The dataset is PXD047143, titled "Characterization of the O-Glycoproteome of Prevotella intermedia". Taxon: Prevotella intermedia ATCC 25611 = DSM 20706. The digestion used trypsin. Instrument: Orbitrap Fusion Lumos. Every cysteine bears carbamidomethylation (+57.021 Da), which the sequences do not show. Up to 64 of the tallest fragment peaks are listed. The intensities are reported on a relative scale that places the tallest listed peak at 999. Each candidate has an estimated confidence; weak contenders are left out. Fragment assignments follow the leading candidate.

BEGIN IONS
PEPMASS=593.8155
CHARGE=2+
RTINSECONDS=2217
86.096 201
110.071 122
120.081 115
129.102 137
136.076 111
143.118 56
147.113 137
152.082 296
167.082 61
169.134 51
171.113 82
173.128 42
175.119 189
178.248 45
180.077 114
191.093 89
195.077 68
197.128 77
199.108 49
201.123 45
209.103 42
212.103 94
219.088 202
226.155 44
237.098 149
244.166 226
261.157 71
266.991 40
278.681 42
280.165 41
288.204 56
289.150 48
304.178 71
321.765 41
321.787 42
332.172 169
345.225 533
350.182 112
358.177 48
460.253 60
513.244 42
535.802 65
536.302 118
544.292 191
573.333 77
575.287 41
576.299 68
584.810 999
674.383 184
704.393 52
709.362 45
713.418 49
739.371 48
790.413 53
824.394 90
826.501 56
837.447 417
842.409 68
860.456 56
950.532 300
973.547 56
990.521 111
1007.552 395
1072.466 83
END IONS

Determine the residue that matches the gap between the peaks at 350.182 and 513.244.
Gap 163.062: tyrosine (Y), residue mass 163.063.

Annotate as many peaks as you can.
y1 = 175.119; y2 = 288.204; y3 = 345.225; y4 = 460.253; y5 = 573.333; y6 = 674.383; y7 = 837.447; y8 = 950.532; y9 = 1007.552; b1 = 180.077; b2 = 237.098; b3 = 350.182; b4 = 513.244; b7 = 842.409; y9-NH3 = 990.521; b2-H2O = 219.088; b3-H2O = 332.172; b6-H2O = 709.362; b7-H2O = 824.394; a1 = 152.082; a2 = 209.103; parent-H2O²⁺ = 584.810; int GI-CO = 143.118; int GI = 171.113; imm. L/I = 86.096; imm. H = 110.071; imm. Y = 136.076

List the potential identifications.
(ac)-HGIYTLDGIR 85%

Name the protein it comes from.
50S ribosomal protein L7/L12 (CTI16_03545, A0AAJ3RKJ5), residues 249 to 258 (other genes whose proteins hold it: 1).

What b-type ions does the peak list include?
b1, b2, b3, b4 and b7.